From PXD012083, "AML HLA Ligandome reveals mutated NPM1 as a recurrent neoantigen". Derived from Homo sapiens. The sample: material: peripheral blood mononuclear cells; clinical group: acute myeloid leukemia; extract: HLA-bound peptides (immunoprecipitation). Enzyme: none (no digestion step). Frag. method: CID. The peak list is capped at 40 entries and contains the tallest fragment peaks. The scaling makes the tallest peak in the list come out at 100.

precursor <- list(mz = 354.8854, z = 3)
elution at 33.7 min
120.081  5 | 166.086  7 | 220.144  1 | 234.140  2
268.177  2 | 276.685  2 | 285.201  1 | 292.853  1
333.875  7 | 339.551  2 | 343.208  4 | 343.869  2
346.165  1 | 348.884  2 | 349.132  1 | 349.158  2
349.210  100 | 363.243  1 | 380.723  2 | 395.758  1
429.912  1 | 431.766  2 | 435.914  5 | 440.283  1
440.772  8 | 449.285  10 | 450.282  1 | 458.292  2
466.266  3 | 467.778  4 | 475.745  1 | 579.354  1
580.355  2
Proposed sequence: KRQAIKTAF
P(correct): 0.99
Next best: nothing close
Elemental formula: C48H83N15O12; Monoisotopic mass: 1061.6346 Da; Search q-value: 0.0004; Taxon: Homo sapiens; Neutral mass: 1061.634 Da; Order taken from the database: Q3-A4, T7-A8
Peak assignments: 120.081: Imm-F | 166.086: y1 | 234.140: b4-NH3^2 | 268.177: b2-NH3 | 285.201: b2 | 348.884: prec-H2O^3 | 349.210: prec-NH3^3 | 363.243: b6^2 | 380.723: y7-H2O^2 | 440.283: b8-H2O^2 | 440.772: b8-NH3^2 | 449.285: b8^2 | 466.266: y4 | 467.778: y8^2 | 579.354: y5 | 580.355: b5-NH3